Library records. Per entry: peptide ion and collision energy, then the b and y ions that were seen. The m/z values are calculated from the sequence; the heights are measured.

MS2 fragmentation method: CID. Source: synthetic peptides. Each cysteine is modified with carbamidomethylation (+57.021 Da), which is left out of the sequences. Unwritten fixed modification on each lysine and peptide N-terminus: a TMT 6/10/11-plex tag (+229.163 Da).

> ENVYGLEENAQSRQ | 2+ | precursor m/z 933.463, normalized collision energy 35
#1 303.178 / 1 <y2+>
#2 359.213 / 27 <b1+>
#3 390.210 / 6 <y3+>
#4 473.256 / 56 <b2+>
#5 518.268 / 9 <y4+>
#6 566.273 / 1 <y10++>
#7 572.324 / 76 <b3+>
#8 589.305 / 13 <y5+>
#9 697.339 / 1 <y12++>
#10 703.348 / 62 <y6+>
#11 735.387 / 59 <b4+>
#12 754.360 / 1 <y13++>
#13 792.409 / 43 <b5+>
#14 832.391 / 62 <y7+>
#15 860.429 / 86 <b13++>
#16 905.493 / 56 <b6+>
#17 961.433 / 37 <y8+>
#18 1034.536 / 72 <b7+>
#19 1074.517 / 21 <y9+>
#20 1131.539 / 80 <y10+>
#21 1163.578 / 62 <b8+>
#22 1277.621 / 24 <b9+>
#23 1294.602 / 100 <y11+>
#24 1348.658 / 25 <b10+>
#25 1393.671 / 21 <y12+>
#26 1476.717 / 18 <b11+>
#27 1507.714 / 43 <y13+>
#28 1563.749 / 3 <b12+>

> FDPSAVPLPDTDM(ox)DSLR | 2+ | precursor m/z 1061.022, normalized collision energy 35
#1 375.235 / 10 <y3+>
#2 377.239 / 5 <b1+>
#3 492.266 / 100 <b2+>
#4 637.297 / 12 <y5+>
#5 676.350 / 2 <b4+>
#6 747.387 / 22 <b5+>
#7 846.456 / 63 <b6+>
#8 853.372 / 29 <y7+>
#9 943.509 / 5 <b7+>
#10 1268.672 / 29 <b10+>
#11 1275.589 / 54 <y11+>
#12 1374.657 / 7 <y12+>
#13 1445.694 / 2 <y13+>
#14 1484.747 / 22 <b12+>
#15 1629.779 / 88 <y15+>
#16 1631.782 / 2 <b13+>
#17 1744.806 / 5 <y16+>
#18 1746.809 / 7 <b14+>

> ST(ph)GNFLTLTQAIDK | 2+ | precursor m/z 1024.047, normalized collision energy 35
#1 317.202 / 1 <b1+>
#2 376.276 / 35 <y1+>
#3 491.303 / 5 <y2+>
#4 498.216 / 6 <b2+>
#5 604.387 / 6 <y3+>
#6 669.281 / 5 <b4+>
#7 675.424 / 6 <y4+>
#8 746.932 / 8 <y11++>
#9 803.482 / 6 <y5+>
#10 816.349 / 11 <b5+>
#11 865.950 / 2 <y13++>
#12 904.530 / 14 <y6+>
#13 929.433 / 100 <b6+>
#14 1118.662 / 21 <y8+>
#15 1143.565 / 1 <b8+>
#16 1231.746 / 13 <y9+>
#17 1372.671 / 1 <b10+>
#18 1378.814 / 8 <y10+>
#19 1443.708 / 2 <b11+>
#20 1492.857 / 3 <y11+>
#21 1549.879 / 33 <y12+>
#22 1556.792 / 4 <b12+>
#23 1671.819 / 15 <b13+>

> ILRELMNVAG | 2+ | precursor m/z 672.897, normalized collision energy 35
#1 246.145 / 2 <y3+>
#2 343.254 / 3 <b1+>
#3 427.787 / 3 <b5++>
#4 456.338 / 3 <b2+>
#5 493.307 / 4 <b6++>
#6 501.774 / 5 <y9++>
#7 550.328 / 92 <b7++>
#8 599.863 / 84 <b8++>
#9 604.312 / 1 <y6+>
#10 612.439 / 4 <b3+>
#11 635.381 / 100 <b9++>
#12 741.482 / 3 <b4+>
#13 854.566 / 4 <b5+>
#14 889.456 / 2 <y8+>
#15 985.607 / 5 <b6+>
#16 1002.540 / 7 <y9+>
#17 1099.650 / 10 <b7+>
#18 1198.718 / 3 <b8+>

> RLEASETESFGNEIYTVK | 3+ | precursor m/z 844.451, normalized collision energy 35
#1 376.276 / 43 <y1+>
#2 386.271 / 3 <b1+>
#3 458.258 / 7 <b6++>
#4 475.344 / 20 <y2+>
#5 491.295 / 7 <y6++>
#6 573.304 / 23 <b8++>
#7 576.392 / 47 <y3+>
#8 616.820 / 10 <b9++>
#9 628.398 / 10 <b3+>
#10 650.361 / 3 <y9++>
#11 690.354 / 13 <b10++>
#12 699.435 / 7 <b4+>
#13 718.865 / 13 <b11++>
#14 739.455 / 100 <y4+>
#15 775.886 / 40 <b12++>
#16 808.922 / 10 <y12++>
#17 852.539 / 23 <y5+>
#18 896.949 / 73 <b14++>
#19 915.510 / 10 <b6+>
#20 916.959 / 3 <y14++>
#21 978.481 / 27 <b15++>
#22 981.582 / 13 <y6+>
#23 1016.557 / 7 <b7+>
#24 1029.005 / 17 <b16++>
#25 1078.539 / 23 <b17++>
#26 1095.625 / 7 <y7+>
#27 1145.600 / 10 <b8+>
#28 1152.646 / 13 <y8+>
#29 1232.632 / 7 <b9+>
#30 1379.700 / 3 <b10+>
#31 1386.747 / 7 <y10+>
#32 1436.722 / 3 <b11+>

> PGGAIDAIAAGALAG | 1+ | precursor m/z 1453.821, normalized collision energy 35
#1 441.266 / 3 <b3+>
#2 512.303 / 10 <b4+>
#3 625.387 / 13 <b5+>
#4 740.414 / 100 <b6+>
#5 811.451 / 53 <b7+>
#6 924.535 / 77 <b8+>
#7 995.572 / 65 <b9+>
#8 1066.609 / 65 <b10+>
#9 1123.631 / 42 <b11+>
#10 1194.668 / 91 <b12+>
#11 1307.752 / 92 <b13+>
#12 1378.789 / 82 <b14+>

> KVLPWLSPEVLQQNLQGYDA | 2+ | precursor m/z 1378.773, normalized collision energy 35
#1 553.225 / 3 <y5+>
#2 587.428 / 25 <b1+>
#3 666.309 / 3 <y6+>
#4 686.497 / 34 <b2+>
#5 780.352 / 2 <y7+>
#6 799.581 / 91 <b3+>
#7 804.500 / 8 <b10++>
#8 861.042 / 13 <b11++>
#9 896.633 / 5 <b4+>
#10 908.411 / 4 <y8+>
#11 925.071 / 13 <b12++>
#12 989.101 / 17 <b13++>
#13 1036.469 / 5 <y9+>
#14 1046.122 / 34 <b14++>
#15 1082.713 / 35 <b5+>
#16 1102.664 / 53 <b15++>
#17 1149.553 / 7 <y10+>
#18 1166.693 / 51 <b16++>
#19 1195.204 / 19 <b17++>
#20 1195.797 / 100 <b6+>
#21 1248.622 / 1 <y11+>
#22 1276.736 / 29 <b18++>
#23 1282.829 / 78 <b7+>
#24 1334.249 / 76 <b19++>
#25 1474.717 / 18 <y13+>
#26 1508.924 / 21 <b9+>
#27 1561.749 / 10 <y14+>
#28 1607.993 / 37 <b10+>
#29 1674.833 / 2 <y15+>
#30 1721.077 / 34 <b11+>
#31 1849.135 / 22 <b12+>
#32 1957.965 / 24 <y17+>
#33 1977.194 / 12 <b13+>